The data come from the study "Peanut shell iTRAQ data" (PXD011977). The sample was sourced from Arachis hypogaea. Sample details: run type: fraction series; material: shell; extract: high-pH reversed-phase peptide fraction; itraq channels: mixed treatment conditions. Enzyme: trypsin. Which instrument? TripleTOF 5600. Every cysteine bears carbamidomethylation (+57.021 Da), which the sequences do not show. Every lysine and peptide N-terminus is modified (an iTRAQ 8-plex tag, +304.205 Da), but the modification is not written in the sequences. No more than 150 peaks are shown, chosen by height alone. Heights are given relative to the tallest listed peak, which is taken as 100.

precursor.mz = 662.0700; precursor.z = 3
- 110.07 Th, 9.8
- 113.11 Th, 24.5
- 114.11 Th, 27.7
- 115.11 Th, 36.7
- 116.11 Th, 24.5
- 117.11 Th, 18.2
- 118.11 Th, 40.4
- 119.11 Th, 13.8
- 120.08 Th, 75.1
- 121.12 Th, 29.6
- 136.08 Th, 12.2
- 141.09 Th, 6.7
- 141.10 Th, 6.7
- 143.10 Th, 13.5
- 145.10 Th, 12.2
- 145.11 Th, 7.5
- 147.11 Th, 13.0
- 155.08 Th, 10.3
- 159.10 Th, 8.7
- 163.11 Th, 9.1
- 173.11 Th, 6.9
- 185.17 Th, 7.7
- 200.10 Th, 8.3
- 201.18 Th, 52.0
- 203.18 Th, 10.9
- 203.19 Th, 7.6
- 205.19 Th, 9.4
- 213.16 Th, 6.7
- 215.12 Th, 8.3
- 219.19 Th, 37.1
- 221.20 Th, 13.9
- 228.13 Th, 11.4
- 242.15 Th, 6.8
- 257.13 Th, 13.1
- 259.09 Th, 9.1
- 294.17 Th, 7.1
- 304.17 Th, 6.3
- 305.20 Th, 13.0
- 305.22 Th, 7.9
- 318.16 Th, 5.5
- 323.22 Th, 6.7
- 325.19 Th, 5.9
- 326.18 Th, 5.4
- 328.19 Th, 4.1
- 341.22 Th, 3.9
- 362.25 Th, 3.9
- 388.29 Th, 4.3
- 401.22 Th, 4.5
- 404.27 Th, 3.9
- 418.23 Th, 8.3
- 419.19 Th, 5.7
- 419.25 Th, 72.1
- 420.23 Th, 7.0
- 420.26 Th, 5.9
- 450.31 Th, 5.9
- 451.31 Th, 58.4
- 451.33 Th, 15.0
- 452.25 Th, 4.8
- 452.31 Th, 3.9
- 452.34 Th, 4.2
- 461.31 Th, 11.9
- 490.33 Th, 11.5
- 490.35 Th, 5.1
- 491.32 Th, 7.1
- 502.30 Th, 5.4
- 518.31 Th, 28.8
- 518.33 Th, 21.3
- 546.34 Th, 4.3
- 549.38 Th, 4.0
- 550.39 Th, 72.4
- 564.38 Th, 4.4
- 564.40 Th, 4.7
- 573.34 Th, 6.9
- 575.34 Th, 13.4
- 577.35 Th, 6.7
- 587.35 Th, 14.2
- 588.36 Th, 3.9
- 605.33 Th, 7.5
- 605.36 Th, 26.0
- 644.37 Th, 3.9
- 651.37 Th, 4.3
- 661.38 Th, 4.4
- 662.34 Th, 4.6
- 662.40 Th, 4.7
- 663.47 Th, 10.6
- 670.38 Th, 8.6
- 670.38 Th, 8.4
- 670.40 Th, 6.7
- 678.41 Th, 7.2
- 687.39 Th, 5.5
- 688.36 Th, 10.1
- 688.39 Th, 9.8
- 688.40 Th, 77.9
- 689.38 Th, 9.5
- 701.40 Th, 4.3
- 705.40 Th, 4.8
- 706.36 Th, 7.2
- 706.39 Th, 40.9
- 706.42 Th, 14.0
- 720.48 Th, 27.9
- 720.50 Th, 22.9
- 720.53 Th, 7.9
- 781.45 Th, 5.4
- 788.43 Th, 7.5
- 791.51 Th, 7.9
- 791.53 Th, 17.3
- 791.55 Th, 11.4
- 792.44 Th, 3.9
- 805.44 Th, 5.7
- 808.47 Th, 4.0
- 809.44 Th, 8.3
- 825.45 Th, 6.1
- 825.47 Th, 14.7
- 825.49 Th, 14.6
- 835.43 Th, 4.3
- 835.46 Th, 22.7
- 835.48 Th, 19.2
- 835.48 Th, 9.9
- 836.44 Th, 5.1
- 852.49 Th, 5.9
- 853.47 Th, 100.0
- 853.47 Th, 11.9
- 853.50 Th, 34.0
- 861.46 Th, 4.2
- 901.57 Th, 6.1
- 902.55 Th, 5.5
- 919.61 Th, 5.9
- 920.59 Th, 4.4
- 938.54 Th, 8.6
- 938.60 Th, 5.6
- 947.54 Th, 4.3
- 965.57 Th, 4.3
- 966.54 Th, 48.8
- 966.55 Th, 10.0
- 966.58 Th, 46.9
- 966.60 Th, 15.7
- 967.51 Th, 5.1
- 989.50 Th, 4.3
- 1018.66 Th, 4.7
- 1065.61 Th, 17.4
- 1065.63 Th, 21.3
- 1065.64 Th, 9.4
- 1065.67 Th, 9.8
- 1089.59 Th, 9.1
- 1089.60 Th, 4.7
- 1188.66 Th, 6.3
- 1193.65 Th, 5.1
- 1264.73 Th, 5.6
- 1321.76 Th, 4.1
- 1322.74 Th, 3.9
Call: NVSTFLVQAGIVK - high
Mods: only the fixed ones
Calculated monoisotopic mass: 1983.1978 Da
Matched intensity: 35%
Backbone bonds with an ion: 12 of 12
Observed mass: 1983.188 Da
Fragment annotation: y2 550.39, b1 419.25, y1 451.31, b4 706.39, tag reporter 118.11, tag reporter 115.11, tag reporter 121.12, tag reporter 114.11, b3 605.36, tag reporter 113.11, tag reporter 116.11, y4 720.50, b5-H2O 835.46, b2 518.33, b7 1065.63, tag reporter 117.11, y5 791.53, b3-H2O 587.35, tag reporter 119.11, int(QAG) 257.13, b5 853.47, a2 490.33, b6 966.55, b4-H2O 688.39, b4-NH3 689.38, a4 678.41, int(AGI) 242.15, b1 M+1 420.26, b9 1264.73, y6-NH3 902.55, b5-NH3 836.44, y7 1018.66, b10 1321.76, int(LVQ) 341.22, y1 M+1 452.31